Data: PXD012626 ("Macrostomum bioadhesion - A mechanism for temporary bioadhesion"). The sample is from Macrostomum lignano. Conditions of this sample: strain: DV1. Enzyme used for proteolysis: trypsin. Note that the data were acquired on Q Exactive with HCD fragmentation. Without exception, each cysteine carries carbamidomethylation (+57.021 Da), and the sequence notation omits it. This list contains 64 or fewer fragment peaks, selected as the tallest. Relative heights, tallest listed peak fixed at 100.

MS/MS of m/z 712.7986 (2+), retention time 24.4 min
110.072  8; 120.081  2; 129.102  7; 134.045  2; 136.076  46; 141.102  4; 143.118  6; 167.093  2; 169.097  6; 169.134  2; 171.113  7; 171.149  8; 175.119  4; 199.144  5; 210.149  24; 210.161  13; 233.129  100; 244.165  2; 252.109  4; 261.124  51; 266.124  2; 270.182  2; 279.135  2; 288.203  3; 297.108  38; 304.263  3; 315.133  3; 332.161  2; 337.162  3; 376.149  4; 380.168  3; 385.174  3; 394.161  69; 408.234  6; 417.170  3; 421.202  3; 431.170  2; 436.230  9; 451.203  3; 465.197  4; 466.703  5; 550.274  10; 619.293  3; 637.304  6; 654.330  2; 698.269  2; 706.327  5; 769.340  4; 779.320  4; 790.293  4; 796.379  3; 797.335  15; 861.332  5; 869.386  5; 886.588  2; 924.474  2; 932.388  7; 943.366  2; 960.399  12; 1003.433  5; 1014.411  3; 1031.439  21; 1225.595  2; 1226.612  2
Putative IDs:
1) VAAGHNSCYAPYD (prob. 0.99)
Formula: C61H85N17O21S
Monoisotopic mass: 1423.5827 Da
Error: -0.0 ppm
Share of listed intensity explained: 75%
Bonds covered: 9 of 12
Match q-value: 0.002
Measured neutral mass: 1423.583 Da
Specificity: one end was not made by the enzyme
Assignments:
110.07,imm(H)
134.05,y1
136.08,imm(Y)
141.10,int. AP-CO
143.12,a2
169.10,int. AP
171.11,b2
233.13,int. PY-CO
252.11,int. HN
261.12,int. PY
266.12,int. AGH
297.11,y2
332.16,int. YAP
337.16,int. AAGH
376.15,y3-H2O
380.17,int. AGHN
394.16,y3
408.23,a5
436.23,b5
465.20,y4
550.27,b6
619.29,b7-H2O
637.30,b7
769.34,a8
779.32,b8-H2O
797.34,b8
943.37,b9-NH3
960.40,b9
1014.41,b10-NH3
1031.44,b10